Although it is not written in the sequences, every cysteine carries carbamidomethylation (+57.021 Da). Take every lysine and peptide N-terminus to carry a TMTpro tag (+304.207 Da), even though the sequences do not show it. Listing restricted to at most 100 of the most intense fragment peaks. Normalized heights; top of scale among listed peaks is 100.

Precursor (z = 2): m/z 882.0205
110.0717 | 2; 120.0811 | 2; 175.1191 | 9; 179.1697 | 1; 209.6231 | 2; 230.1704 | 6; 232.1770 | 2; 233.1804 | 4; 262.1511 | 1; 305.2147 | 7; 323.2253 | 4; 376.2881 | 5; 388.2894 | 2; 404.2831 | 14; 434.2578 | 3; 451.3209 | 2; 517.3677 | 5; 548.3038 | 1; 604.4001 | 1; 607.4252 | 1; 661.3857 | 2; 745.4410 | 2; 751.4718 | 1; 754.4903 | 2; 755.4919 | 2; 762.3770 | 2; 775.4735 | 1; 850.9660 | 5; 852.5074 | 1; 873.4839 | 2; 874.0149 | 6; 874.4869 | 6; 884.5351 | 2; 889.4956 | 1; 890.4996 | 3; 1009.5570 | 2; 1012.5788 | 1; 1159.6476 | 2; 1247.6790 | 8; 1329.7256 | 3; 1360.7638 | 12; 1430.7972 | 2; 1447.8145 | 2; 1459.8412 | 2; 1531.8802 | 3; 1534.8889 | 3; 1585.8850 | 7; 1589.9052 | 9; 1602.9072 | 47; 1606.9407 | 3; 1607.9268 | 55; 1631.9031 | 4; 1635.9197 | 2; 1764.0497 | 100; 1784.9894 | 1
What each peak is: 175.12: y1 +R | 607.43: y2 +K | 754.49: y3 +F | 1012.58: y5 +EE | 1159.65: y6 +F | 404.28: b1 +V | 517.37: b2 +I | 604.40: b3 +S | 751.47: b4 +F | 1009.56: b6 +EE | 376.29: a1 | 120.08: immonium F | 305.21: cleaved tag
ID: VISFEEFKR
Estimated confidence: 0.90
PTMs: only the fixed ones | Theoretical neutral mass: 1762.0275 Da | Mass error: -0.6 ppm | Backbone bonds with an ion: 7 of 8 | From protein: Tubulin polymerization-promoting protein family member 3 (TPPP3, A0A9F2Q2V2) | Location: 69-77

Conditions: Biological source: Python bivittatus. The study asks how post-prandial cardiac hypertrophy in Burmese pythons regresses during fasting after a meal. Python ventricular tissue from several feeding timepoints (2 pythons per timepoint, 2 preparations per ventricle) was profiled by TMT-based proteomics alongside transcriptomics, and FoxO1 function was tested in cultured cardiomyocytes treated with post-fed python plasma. Sample conditions: material: heart ventricle tissue; mixed: pooled feeding timepoints (TMT multiplex). Protease for the digest: trypsin. MS instrument: Q Exactive HF-X. The peak lists were processed by MaxQuant, which moves fragments of known charge to their 1+ m/z.